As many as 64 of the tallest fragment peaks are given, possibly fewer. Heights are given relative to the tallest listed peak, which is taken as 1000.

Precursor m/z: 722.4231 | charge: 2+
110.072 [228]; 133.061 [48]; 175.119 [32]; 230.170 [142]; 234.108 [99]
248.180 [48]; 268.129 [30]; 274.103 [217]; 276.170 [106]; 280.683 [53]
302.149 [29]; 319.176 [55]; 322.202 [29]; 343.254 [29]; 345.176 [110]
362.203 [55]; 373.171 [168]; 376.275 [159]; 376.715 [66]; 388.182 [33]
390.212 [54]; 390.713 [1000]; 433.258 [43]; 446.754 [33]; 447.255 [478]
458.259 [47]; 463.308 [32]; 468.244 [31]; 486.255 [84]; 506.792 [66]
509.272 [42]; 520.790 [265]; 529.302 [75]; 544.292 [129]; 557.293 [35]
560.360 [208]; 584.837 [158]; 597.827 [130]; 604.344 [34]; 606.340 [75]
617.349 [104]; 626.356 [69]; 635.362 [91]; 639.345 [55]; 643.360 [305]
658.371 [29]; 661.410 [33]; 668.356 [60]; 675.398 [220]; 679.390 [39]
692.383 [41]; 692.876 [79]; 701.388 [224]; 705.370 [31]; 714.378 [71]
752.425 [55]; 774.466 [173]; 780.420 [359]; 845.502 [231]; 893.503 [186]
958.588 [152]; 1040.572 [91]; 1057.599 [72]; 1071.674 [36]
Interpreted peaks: 230.170 [tag ion] | 274.103 [b3] | 345.176 [a4] | 373.171 [b4] | 376.275 [y1] | 458.259 [a5] | 468.244 [b5-H2O] | 486.255 [b5] | 658.371 [y4-NH3] | 675.398 [y4] | 774.466 [y5] | 845.502 [y6] | 958.588 [y7] | 1071.674 [y8]
Candidate peptides:
  TGDVILAVNGQK(+229.16) (prob. 0.99)
PTMs: a TMT 6/10/11-plex tag on K12
Monoisotopic mass: 1442.8296 Da
Intensity explained: 24%
Bond coverage: 7 of 11
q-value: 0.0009
Protein match: Probable periplasmic serine endoprotease DegP-like (DQK91_11640, A0A6P1ZI47)
Organism: Oceanidesulfovibrio marinus
Stretches of unproven order: T1-D3, N9-Q11

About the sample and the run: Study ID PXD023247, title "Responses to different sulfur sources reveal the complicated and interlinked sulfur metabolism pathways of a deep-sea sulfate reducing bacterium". The biological material was derived from Oceanidesulfovibrio marinus. Recorded for this sample: run type: fraction series; strain: CS1; material: cells. The peptides result from digestion with trypsin. The fragmentation method was HCD, and the measurements were made on Q Exactive Plus.